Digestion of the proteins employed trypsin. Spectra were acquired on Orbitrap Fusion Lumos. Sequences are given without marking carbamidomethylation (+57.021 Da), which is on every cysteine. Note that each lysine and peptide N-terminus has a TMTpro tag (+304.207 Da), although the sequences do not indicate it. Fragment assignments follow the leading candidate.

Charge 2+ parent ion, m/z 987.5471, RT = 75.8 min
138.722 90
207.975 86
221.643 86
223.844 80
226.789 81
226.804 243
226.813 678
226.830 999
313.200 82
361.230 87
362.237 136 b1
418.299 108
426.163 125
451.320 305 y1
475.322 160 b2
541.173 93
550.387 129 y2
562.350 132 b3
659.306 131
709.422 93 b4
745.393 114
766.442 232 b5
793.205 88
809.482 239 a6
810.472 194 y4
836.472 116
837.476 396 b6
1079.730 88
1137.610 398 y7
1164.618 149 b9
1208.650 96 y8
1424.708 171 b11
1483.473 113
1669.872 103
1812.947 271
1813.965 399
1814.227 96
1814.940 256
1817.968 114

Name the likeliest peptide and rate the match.
* GLSFGAPTEMEVK: 99%

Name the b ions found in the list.
b1, b2, b3, b4, b5, b6, b9 and b11.